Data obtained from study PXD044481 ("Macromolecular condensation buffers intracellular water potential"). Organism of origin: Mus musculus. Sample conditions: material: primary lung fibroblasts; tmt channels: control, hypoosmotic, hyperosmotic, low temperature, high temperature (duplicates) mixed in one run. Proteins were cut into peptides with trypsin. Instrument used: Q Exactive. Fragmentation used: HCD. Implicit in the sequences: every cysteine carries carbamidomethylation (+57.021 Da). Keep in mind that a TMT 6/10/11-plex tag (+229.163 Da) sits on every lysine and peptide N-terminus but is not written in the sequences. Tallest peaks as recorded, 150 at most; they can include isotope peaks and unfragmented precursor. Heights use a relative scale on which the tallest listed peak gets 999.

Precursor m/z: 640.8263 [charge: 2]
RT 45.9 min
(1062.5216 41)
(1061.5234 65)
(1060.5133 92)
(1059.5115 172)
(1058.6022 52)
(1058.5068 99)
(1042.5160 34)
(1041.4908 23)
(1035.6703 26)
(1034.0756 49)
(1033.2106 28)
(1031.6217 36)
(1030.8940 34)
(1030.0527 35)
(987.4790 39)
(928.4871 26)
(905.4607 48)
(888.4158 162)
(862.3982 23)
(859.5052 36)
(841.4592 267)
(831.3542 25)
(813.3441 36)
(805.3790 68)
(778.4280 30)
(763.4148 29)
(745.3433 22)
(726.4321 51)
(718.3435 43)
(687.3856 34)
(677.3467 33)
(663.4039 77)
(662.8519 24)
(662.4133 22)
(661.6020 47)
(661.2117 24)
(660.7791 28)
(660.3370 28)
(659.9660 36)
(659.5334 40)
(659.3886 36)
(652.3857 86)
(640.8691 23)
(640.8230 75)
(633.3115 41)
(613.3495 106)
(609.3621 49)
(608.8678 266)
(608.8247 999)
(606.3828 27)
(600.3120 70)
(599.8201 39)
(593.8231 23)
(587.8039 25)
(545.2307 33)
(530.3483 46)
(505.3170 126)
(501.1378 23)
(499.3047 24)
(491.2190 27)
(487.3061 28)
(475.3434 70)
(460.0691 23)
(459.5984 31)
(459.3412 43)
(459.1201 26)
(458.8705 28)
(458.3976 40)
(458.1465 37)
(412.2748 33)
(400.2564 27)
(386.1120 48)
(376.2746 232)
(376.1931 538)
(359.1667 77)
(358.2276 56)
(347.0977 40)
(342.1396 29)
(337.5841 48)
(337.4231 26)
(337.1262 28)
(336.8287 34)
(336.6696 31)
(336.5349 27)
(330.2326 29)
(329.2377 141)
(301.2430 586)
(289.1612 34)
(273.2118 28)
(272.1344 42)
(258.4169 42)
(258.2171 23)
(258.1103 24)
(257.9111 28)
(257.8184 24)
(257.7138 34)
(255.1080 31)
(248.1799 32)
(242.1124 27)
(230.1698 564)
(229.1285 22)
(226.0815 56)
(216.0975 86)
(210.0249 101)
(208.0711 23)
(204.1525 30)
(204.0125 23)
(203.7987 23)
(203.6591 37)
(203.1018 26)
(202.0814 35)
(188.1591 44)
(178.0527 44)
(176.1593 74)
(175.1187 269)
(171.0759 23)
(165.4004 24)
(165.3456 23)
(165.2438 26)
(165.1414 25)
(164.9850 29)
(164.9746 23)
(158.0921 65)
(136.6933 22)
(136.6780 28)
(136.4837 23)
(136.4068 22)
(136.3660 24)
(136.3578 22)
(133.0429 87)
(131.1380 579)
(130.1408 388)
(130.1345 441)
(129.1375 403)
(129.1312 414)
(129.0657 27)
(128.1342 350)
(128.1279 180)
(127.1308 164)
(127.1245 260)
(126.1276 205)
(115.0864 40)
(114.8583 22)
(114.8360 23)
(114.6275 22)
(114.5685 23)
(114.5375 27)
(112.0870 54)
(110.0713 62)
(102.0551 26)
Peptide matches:
  VM[+15.9949]SNLDSNR	99%
PTMs: oxidation on M2
Share of listed intensity explained: 61%
Bond coverage: 8 of 8
Explained peaks: y1 (175.1187); y2 (289.1612); y3 (376.1931); y4 (491.2190); y6 (718.3435); y7 (805.3790); b1 (329.2377); b4 (677.3467); b6 (905.4607); y1-NH3 (158.0921); y2-NH3 (272.1344); y3-NH3 (359.1667); y8-CH4SO (888.4158); b2-CH4SO (412.2748); b3-CH4SO (499.3047); b4-CH4SO (613.3495); b5-CH4SO (726.4321); b6-CH4SO (841.4592); b7-CH4SO (928.4871); a1 (301.2430); p-CH4SO(2+) (608.8247); p(2+) (640.8230); immonium R-NH3 (112.0870); tag ion (230.1698); reporter ion (126.1276); reporter ion (127.1245); reporter ion (127.1308); reporter ion (128.1279); reporter ion (128.1342); reporter ion (129.1312); reporter ion (129.1375); reporter ion (130.1345); reporter ion (130.1408); reporter ion (131.1380)